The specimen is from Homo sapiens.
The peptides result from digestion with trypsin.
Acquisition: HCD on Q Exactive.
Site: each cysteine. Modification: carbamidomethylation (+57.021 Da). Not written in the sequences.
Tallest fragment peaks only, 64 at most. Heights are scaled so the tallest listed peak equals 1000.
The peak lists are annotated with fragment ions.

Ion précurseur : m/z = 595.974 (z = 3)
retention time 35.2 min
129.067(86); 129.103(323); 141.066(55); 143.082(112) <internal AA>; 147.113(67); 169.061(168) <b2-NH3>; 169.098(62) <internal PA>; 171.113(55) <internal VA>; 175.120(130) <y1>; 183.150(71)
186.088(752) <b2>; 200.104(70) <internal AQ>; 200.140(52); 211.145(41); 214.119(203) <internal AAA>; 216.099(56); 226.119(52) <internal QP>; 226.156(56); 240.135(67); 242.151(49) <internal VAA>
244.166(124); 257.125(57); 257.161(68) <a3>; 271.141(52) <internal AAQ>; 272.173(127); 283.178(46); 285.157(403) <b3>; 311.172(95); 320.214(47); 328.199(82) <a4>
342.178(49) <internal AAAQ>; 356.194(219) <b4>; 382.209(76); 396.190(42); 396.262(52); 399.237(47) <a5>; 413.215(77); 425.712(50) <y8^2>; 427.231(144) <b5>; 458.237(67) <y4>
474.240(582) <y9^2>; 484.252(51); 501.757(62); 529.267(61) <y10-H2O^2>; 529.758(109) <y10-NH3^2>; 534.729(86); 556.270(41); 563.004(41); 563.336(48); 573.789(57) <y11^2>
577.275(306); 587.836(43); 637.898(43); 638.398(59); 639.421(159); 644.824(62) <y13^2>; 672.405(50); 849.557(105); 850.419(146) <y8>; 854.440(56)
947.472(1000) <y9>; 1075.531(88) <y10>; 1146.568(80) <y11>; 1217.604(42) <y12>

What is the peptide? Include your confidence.
GQVAAAAAAQPPASHGPER 0.99

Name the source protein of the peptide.
BAG family molecular chaperone regulator 3 (BAG3, O95817), residues 152 to 170.